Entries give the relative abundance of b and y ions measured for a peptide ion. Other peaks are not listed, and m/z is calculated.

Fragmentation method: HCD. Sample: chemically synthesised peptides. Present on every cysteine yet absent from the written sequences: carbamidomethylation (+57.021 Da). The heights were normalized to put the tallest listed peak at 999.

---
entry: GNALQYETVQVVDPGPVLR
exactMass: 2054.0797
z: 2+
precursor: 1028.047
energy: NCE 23
productMz: [175.119, 638.398, 753.425, 850.454, 852.494, 951.562, 976.473, 1079.621, 1104.532, 1178.689, 1203.600, 1279.737, 1302.669, 1417.696]
rel: [59, 999, 705, 73, 382, 268, 217, 447, 61, 77, 211, 87, 227, 260]
annotation: ["y_1", "y_6", "y_7", "y_15(2+)", "y_8", "y_9", "b_9", "y_10", "b_10", "y_11", "b_11", "y_12", "b_12", "b_13"]

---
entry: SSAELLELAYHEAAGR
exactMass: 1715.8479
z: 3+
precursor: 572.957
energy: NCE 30
productMz: [175.071, 175.119, 246.108, 303.178, 320.662, 374.215, 375.151, 402.193, 437.712, 488.235, 494.254, 503.257, 558.775, 615.317, 640.316, 671.859, 736.381, 771.899, 803.379, 815.415, 874.417, 987.501, 1116.543, 1229.627]
rel: [319, 91, 116, 48, 140, 142, 192, 143, 227, 91, 379, 250, 617, 999, 414, 739, 459, 438, 334, 49, 323, 186, 172, 59]
annotation: ["b_2", "y_1", "b_3", "y_3", "y_6(2+)", "y_4", "b_4", "y_7(2+)", "y_8(2+)", "b_5", "y_9(2+)", "y_5", "y_10(2+)", "y_11(2+)", "y_6", "y_12(2+)", "y_13(2+)", "y_14(2+)", "y_7", "y_15(2+)", "y_8", "y_9", "y_10", "y_11"]

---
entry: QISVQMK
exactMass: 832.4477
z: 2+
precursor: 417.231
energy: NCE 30
productMz: [147.113, 242.150, 278.153, 296.660, 406.212, 505.280, 592.312, 687.349, 705.396]
rel: [223, 26, 317, 12, 278, 153, 999, 12, 47]
annotation: ["y_1", "b_2", "y_2", "y_5(2+)", "y_3", "y_4", "y_5", "b_6", "y_6"]

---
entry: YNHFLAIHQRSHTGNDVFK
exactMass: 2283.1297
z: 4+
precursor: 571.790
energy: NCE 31
productMz: [147.113, 278.114, 294.181, 390.698, 393.250, 415.172, 475.904, 498.756, 513.599, 535.939, 537.278, 562.241, 562.785, 622.320, 623.995, 631.303, 644.823, 664.326, 669.682, 675.325, 679.341, 707.696, 713.349, 713.353, 746.362, 769.895, 780.389, 805.413, 859.446, 861.955, 935.490, 946.451, 996.505]
rel: [880, 347, 662, 78, 410, 445, 464, 74, 66, 50, 90, 146, 43, 64, 521, 999, 563, 156, 879, 72, 296, 238, 839, 839, 390, 75, 283, 382, 142, 368, 244, 210, 54]
annotation: ["y_1", "b_2", "y_2", "y_7(2+)", "y_3", "b_3", "y_12(3+)", "b_8(2+)", "y_13(3+)", "b_13(3+)", "y_14(3+)", "b_4", "b_9(2+)", "y_5", "y_16(3+)", "b_16(3+)", "y_11(2+)", "b_17(3+)", "y_17(3+)", "b_5", "y_6", "y_18(3+)", "b_18(3+)", "y_12(2+)", "b_6", "y_13(2+)", "y_7", "y_14(2+)", "b_7", "y_15(2+)", "y_16(2+)", "b_16(2+)", "b_8"]

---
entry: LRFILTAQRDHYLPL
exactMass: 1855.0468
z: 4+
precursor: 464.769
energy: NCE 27
productMz: [132.102, 229.155, 270.192, 342.239, 417.261, 451.258, 505.612, 530.345, 543.307, 556.796, 607.320, 643.429, 663.862, 676.383, 757.915, 814.457]
rel: [176, 965, 54, 71, 113, 210, 571, 435, 391, 27, 121, 86, 46, 999, 481, 198]
annotation: ["y_1", "y_2", "b_2", "y_3", "b_3", "b_11(3+)", "b_12(3+)", "b_4", "b_13(3+)", "y_9(2+)", "y_10(2+)", "b_5", "y_11(2+)", "b_11(2+)", "b_12(2+)", "b_13(2+)"]

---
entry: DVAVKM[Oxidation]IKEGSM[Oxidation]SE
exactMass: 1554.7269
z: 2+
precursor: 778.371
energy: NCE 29
productMz: [148.060, 215.103, 235.092, 286.140, 382.128, 385.208, 469.160, 513.303, 515.784, 526.181, 544.294, 586.270, 587.810, 635.805, 655.224, 660.339, 661.328, 671.323, 704.844, 720.857, 773.423, 783.319, 896.403, 901.518, 1030.560, 1043.438, 1087.582, 1171.533, 1174.614, 1270.602, 1341.639]
rel: [26, 386, 68, 999, 63, 237, 25, 36, 7, 46, 6, 171, 11, 130, 57, 68, 45, 210, 42, 96, 100, 162, 95, 20, 25, 127, 17, 134, 11, 28, 9]
annotation: ["y_1", "b_2", "y_2", "b_3", "y_3", "b_4", "y_4", "b_5", "b_9(2+)", "y_5", "b_10(2+)", "y_10(2+)", "b_11(2+)", "y_11(2+)", "y_6", "b_6", "b_12(2+)", "y_12(2+)", "b_13(2+)", "y_13(2+)", "b_7", "y_7", "y_8", "b_8", "b_9", "y_9", "b_10", "y_10", "b_11", "y_11", "y_12"]

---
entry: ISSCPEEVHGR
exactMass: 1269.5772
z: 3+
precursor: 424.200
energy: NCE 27
productMz: [175.119, 185.103, 201.123, 232.140, 234.638, 299.159, 363.680, 369.199, 412.206, 468.268, 492.222, 535.738, 579.254, 597.310, 726.353, 823.406, 983.436]
rel: [34, 15, 203, 96, 16, 16, 14, 152, 999, 85, 395, 255, 694, 120, 71, 945, 32]
annotation: ["y_1", "y_3(2+)", "b_2", "y_2", "y_4(2+)", "y_5(2+)", "y_6(2+)", "y_3", "y_7(2+)", "y_4", "y_8(2+)", "y_9(2+)", "y_10(2+)", "y_5", "y_6", "y_7", "y_8"]

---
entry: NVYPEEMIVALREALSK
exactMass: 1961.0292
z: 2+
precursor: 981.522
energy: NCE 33
productMz: [147.113, 214.119, 234.145, 347.229, 377.182, 418.266, 474.235, 547.309, 615.866, 680.387, 703.410, 732.320, 744.908, 772.893, 793.435, 816.494, 863.360, 874.966, 887.531, 924.500, 976.444, 986.599, 1075.513, 1099.683, 1230.724, 1359.766, 1415.735, 1488.809, 1544.778, 1585.862, 1615.815, 1728.899, 1748.925]
rel: [56, 899, 188, 68, 434, 43, 7, 33, 20, 46, 110, 23, 48, 8, 999, 121, 33, 562, 291, 31, 22, 369, 7, 209, 195, 111, 6, 69, 8, 619, 6, 7, 56]
annotation: ["y_1", "b_2", "y_2", "y_3", "b_3", "y_4", "b_4", "y_5", "y_11(2+)", "y_12(2+)", "y_6", "b_6", "y_13(2+)", "b_13(2+)", "y_14(2+)", "y_7", "b_7", "y_15(2+)", "y_8", "y_16(2+)", "b_8", "y_9", "b_9", "y_10", "y_11", "y_12", "b_12", "y_13", "b_13", "y_14", "b_14", "b_15", "y_15"]